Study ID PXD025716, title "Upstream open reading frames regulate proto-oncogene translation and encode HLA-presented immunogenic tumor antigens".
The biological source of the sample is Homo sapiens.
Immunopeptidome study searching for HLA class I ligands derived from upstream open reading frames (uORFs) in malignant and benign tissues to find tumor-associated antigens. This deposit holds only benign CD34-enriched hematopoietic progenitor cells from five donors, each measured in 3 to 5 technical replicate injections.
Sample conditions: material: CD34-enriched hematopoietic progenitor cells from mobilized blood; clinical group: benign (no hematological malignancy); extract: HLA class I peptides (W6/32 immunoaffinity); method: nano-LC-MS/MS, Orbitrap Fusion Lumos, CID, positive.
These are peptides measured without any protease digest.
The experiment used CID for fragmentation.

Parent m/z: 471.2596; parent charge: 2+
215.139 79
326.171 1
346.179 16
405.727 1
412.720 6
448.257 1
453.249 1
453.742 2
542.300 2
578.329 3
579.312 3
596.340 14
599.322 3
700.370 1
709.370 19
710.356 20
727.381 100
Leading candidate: QLTGPVMPV
Est. probability: 0.99
Mods: none
Calculated mass: 940.5052 Da
Error: -0.6 ppm
Share of listed intensity explained: 96%
Bond coverage: 5 of 8
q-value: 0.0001
Species: Homo sapiens
Measured neutral mass: 940.505 Da
Labelled peaks: 215.139: y2, 326.171: b3-NH3, 346.179: y3, 542.300: y5, 578.329: b6-H2O, 579.312: b6-NH3, 596.340: b6, 599.322: y6, 700.370: y7, 709.370: b7-H2O, 710.356: b7-NH3, 727.381: b7